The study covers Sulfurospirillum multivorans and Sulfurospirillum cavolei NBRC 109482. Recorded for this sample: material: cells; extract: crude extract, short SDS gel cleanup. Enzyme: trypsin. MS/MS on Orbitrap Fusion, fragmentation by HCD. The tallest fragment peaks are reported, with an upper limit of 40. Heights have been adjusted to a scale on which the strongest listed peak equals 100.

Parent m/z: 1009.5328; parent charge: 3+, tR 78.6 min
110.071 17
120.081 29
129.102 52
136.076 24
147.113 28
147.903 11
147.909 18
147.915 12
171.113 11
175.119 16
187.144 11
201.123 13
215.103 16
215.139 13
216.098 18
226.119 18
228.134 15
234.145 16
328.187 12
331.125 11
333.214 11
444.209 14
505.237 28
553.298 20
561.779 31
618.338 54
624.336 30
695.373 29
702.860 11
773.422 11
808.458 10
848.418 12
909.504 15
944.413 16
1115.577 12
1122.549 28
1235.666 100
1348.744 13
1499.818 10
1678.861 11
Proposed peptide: M[+15.9949]IKESFEGALLLNTDLPQTTLAAGYVSK, 90%
PTMs: oxidation on M1 | Calculated mass: 3025.5682 Da | Precursor mass error: +2.8 ppm | Matched intensity: 74% | Protein's organism: Sulfurospirillum multivorans | Order not shown by the fragments: M1-A9, L11-L16, P17-T19, G24-Y25
Ions assigned: 120.081 -> imm. F, 129.102 -> y1-H2O, 136.076 -> imm. Y, 147.113 -> y1, 187.144 -> int. TL-CO, 215.139 -> int. TL, 216.098 -> int. NT, 226.119 -> int. PQ, 228.134 -> int. LN, 234.145 -> y2, 331.125 -> int. NTD, 333.214 -> y3, 444.209 -> int. LNTD, 505.237 -> b9²⁺, 553.298 -> y5, 561.779 -> b10²⁺, 618.338 -> y12²⁺, 624.336 -> y6, 695.373 -> y7, 808.458 -> y8, 909.504 -> y9, 1122.549 -> b10, 1235.666 -> y12, 1499.818 -> b14-CH4SO